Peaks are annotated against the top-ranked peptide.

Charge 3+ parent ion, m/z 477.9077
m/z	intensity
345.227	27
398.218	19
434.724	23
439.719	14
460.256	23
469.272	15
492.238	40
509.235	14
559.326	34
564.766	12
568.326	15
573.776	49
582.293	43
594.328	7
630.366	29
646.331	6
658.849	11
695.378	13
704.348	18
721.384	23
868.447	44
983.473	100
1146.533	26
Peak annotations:
* 398.218 = y4+
* 568.326 = y6+
* 721.384 = y7+
* 868.447 = y8+
* 434.724 = y8++
* 983.473 = y9+
* 492.238 = y9++
* 1146.533 = y10+
* 573.776 = y10++
* 704.348 = y7-NH3+
* 564.766 = y10-H2O++
Match: TALYDFH(ox)VAHGGK (0.90)
Formula: C65H94N18O19 | Theoretical neutral mass: 1430.6943 Da | Precursor error: +4.9 ppm | Precursor neutral mass: 1430.701 Da

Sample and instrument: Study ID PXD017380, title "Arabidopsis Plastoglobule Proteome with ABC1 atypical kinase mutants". Sample from Arabidopsis thaliana. Conditions of this sample: strain: Col-0; time: 2.5 weeks growth; medium: soil, 16 hour photoperiod. The protein sample was treated with trypsin for digestion. Measurements were performed with Q Exactive as the instrument.